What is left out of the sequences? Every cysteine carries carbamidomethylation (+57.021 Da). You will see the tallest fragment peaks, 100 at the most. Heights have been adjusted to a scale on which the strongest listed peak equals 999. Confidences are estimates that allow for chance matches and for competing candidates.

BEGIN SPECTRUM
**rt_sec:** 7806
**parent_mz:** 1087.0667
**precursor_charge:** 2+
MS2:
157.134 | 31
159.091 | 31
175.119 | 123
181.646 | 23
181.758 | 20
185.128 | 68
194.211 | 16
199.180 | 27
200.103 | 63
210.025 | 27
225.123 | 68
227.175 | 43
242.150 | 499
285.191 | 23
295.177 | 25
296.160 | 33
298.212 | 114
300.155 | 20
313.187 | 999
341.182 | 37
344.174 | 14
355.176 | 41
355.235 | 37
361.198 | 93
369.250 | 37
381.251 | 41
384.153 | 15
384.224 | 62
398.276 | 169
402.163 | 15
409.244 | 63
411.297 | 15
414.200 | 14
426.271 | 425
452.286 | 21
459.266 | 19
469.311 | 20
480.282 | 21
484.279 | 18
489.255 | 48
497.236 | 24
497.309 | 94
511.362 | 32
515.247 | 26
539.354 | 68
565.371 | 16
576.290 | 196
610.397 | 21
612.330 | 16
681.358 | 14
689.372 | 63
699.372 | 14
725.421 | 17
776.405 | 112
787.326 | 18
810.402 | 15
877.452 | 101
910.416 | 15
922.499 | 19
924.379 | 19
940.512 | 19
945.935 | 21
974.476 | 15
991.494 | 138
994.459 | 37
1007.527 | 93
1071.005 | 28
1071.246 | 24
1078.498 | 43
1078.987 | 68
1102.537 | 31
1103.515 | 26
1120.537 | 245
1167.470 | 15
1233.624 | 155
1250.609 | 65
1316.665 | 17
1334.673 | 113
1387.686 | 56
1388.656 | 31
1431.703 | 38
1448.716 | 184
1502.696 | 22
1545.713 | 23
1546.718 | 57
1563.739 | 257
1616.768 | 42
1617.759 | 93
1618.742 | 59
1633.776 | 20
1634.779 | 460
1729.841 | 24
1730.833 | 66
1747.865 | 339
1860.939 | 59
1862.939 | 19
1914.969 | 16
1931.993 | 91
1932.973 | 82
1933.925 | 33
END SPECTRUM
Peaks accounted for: 157.134 -> int. AI-CO; 159.091 -> imm. W; 175.119 -> y1; 185.128 -> int. AI; 199.180 -> int. II-CO; 200.103 -> int. QA; 225.123 -> b2-NH3; 227.175 -> int. II; 242.150 -> b2; 285.191 -> a3; 295.177 -> b3-H2O; 296.160 -> b3-NH3; 298.212 -> int. AII; 300.155 -> int. IAD; 313.187 -> b3; 344.174 -> y2-NH3; 361.198 -> y2; 369.250 -> int. AIIA; 398.276 -> a4; 402.163 -> int. ADNT; 409.244 -> b4-NH3; 414.200 -> int. IADN; 426.271 -> b4; 489.255 -> y3; 511.362 -> a5; 539.354 -> b5; 576.290 -> y4; 610.397 -> b6; 689.372 -> y5; 725.421 -> b7; 776.405 -> y6; 877.452 -> y7; 922.499 -> b9-H2O; 940.512 -> b9; 974.476 -> y8-NH3; 991.494 -> y8; 1102.537 -> y9-H2O; 1103.515 -> y9-NH3; 1120.537 -> y9; 1233.624 -> y10; 1316.665 -> y11-H2O; 1334.673 -> y11; 1448.716 -> y12; 1546.718 -> y13-NH3; 1563.739 -> y13; 1616.768 -> y14-H2O; 1617.759 -> y14-NH3; 1634.779 -> y14; 1729.841 -> y15-H2O; 1730.833 -> y15-NH3; 1747.865 -> y15; 1860.939 -> y16; 1914.969 -> y17-NH3; 1931.993 -> y17
Proposed peptides:
  IQAIIADNTIENTSLSQWR: firm, 99%
Modified residues: none; Molecular formula: C94H153N27O32; Calculated monoisotopic mass: 2172.1175 Da; Precursor error: +0.6 ppm; Backbone bonds with an ion: 17 of 18; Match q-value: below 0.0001; Protein match: Uncharacterized protein (LtaPh_3634500, A0A640KUI5); Taxon: Leishmania tarentolae; Neutral mass: 2172.119 Da; Order not fixed by the main ion series: I1-Q2

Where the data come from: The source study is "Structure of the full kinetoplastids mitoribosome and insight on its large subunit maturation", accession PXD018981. The study's record names Leishmania tarentolae and Trypanosoma cruzi cruzi. The protease used was trypsin. Tandem mass spectra were obtained on Q Exactive by means of HCD fragmentation.